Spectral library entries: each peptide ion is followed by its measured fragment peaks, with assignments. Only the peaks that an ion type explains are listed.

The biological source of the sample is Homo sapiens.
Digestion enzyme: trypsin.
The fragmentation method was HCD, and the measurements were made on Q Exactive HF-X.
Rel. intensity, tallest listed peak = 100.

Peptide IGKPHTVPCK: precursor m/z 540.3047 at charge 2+
{129.102, 100} y1-H2O
{781.400, 40} y7
{347.174, 33} y3
{86.097, 32} imm L/I
{147.113, 22} y1
{84.081, 20} imm K-NH3
{391.206, 16} y7 2+
{435.235, 12} internal PHTV
{483.763, 10} y9 2+
{130.086, 9} y1-NH3
{733.439, 9} b7
{455.253, 8} y8 2+
{299.206, 7} b3
{250.120, 6} y2
{110.072, 6} imm H
{763.395, 5} y7-H2O
{966.513, 5} y9
{446.242, 4} y4
{684.345, 4} y6
{318.155, 4} internal PHT-H2O
{329.163, 4} y3-H2O
{715.425, 4} b7-H2O
{547.290, 4} y5
{336.165, 3} internal PHT
{171.112, 3} b2
{382.196, 2} y7-H2O 2+
{101.108, 2} imm K
{933.495, 2} b9
Confidence: high, 99%

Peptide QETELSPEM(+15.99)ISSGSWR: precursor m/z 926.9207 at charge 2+
{1165.525, 100} y10
{1101.528, 76} y10-CH4SO
{1252.557, 60} y11
{1188.557, 46} y11-CH4SO
{679.316, 37} y6
{583.268, 34} y10 2+
{175.118, 34} y1
{258.108, 33} b2
{342.127, 31} b3-NH3
{471.172, 30} b4-NH3
{917.911, 27} precursor-H2O 2+
{231.098, 24} internal ET
{213.086, 23} internal ET-H2O
{230.113, 20} a2
{488.193, 19} b4
{1365.652, 19} y12
{470.185, 18} b4-H2O
{240.096, 16} b2-H2O
{592.280, 16} y5
{1301.637, 15} y12-CH4SO
{670.297, 15} b6-H2O
{341.143, 15} b3-H2O
{359.154, 14} b3
{671.290, 13} b6-NH3
{939.424, 13} y8
{344.179, 13} internal TEL
{241.079, 11} b2-NH3
{792.386, 11} y7
{626.784, 10} y11 2+
{201.122, 10} internal LS
{374.134, 9} internal PEM(+15.99)
{159.091, 9} imm W
{505.248, 7} y4
{1531.741, 6} y14-CH4SO
{574.264, 6} y5-H2O
{875.433, 5} y8-CH4SO
{688.303, 5} b6
{360.138, 5} internal ETE
Confidence: high, 99%

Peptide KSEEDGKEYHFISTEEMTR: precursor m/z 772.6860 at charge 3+
{853.380, 100} y7
{173.092, 61} b3 2+
{966.448, 60} y8
{1094.468, 53} y18 2+
{732.342, 50} b12 2+
{1113.508, 42} y9
{675.793, 42} b11 2+
{175.118, 35} y1
{602.263, 34} b10 2+
{766.675, 31} precursor-H2O 3+
{864.401, 25} y14 2+
{625.791, 15} y10 2+
{536.243, 15} y4
{407.208, 13} y3
{216.132, 13} b2
{1250.567, 12} y10
Confidence: high, 99%